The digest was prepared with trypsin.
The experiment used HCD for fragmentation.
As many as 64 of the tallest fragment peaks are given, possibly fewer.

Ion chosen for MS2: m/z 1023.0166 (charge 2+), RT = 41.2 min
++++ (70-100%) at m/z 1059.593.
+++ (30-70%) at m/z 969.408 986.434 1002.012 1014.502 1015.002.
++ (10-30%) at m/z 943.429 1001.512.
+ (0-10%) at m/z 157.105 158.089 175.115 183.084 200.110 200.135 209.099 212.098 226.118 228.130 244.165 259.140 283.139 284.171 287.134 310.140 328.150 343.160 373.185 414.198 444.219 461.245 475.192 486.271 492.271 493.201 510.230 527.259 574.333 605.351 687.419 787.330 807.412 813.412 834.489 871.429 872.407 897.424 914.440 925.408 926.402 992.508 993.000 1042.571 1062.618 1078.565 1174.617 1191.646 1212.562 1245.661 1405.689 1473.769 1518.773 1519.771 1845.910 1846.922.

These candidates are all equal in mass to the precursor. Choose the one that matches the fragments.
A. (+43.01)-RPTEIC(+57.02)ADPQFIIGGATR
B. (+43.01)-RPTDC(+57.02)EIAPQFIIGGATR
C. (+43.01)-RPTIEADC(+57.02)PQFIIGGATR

Answer: A
Series b and y, matched ions: 12 for A, 7 for B and 8 for C.

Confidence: firm
Marked peaks:
226.118,int PQ
259.140,y2-NH3
287.134,int GGAT
310.140,int PTE-H2O
328.150,int PTE
373.185,int PQF
444.219,y5-NH3
461.245,y5
486.271,int PQFI
510.230,b4-NH3
527.259,b4
574.333,y6
687.419,y7
834.489,y8
914.440,y17-H2O^2
969.408,b8-NH3
986.434,b8
1014.502,precursor-NH3^2
1015.002,precursor-NH3^2+i
1042.571,y10-NH3
1059.593,y10
1174.617,y11
1245.661,y12
1405.689,y13
1518.773,y14
1519.771,y14+i
1845.910,y17
1846.922,y17+i